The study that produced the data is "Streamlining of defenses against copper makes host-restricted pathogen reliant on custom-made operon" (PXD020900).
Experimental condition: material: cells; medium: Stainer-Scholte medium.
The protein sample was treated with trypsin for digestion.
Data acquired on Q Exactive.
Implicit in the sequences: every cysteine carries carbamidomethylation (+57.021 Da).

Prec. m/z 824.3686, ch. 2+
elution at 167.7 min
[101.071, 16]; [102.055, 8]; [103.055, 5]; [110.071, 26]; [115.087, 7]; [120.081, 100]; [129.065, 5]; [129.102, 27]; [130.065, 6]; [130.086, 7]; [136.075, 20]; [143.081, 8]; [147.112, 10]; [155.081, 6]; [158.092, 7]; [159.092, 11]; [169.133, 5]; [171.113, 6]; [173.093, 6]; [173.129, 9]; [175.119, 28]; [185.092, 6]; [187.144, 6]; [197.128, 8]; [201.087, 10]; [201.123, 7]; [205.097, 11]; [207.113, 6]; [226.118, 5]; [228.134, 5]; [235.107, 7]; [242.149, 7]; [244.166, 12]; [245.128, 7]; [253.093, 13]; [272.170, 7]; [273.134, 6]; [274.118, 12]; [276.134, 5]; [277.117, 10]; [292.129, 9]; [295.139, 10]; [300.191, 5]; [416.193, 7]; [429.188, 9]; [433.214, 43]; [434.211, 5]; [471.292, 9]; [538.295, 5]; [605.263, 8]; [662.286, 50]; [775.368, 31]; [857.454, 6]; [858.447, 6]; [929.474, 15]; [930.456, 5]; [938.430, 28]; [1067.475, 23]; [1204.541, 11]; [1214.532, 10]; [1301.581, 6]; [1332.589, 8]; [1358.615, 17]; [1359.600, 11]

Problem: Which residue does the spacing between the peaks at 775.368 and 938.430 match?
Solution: Gap of 163.062 observed, consistent with residue mass 163.063 for tyrosine (Y).

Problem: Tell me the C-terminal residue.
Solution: The residue is arginine (R).

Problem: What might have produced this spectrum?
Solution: AAFGSFEYLGGDGSNR - 0.90

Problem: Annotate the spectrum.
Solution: 175.119 -> y1; 433.214 -> y4; 605.263 -> y6; 662.286 -> y7; 775.368 -> y8; 938.430 -> y9; 1067.475 -> y10; 1214.532 -> y11; 1301.581 -> y12; 143.081 -> b2; 1359.600 -> b14; 158.092 -> y1-NH3; 416.193 -> b5-H2O; 115.087 -> a2; 171.113 -> internal-LG; 205.097 -> internal-FG; 207.113 -> internal-SF-CO; 228.134 -> internal-LGG; 235.107 -> internal-SF; 274.118 -> internal-FGS-H2O; 276.134 -> internal-AFG; 277.117 -> internal-FE; 292.129 -> internal-FGS; 102.055 -> immonium E; 120.081 -> immonium F; 136.075 -> immonium Y

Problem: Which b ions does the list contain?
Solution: b2 and b14.

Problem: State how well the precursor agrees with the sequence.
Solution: Compared with the calculated m/z (824.3735), the error amounts to -6.0 ppm.

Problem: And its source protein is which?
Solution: Pseudouridine synthase (L490_3082, A0ABR4R904), residues 272 to 287.

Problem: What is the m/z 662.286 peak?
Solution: m/z 662.286 is assigned as y7, that is, the last 7 residues (GGDGSNR), charge 1+.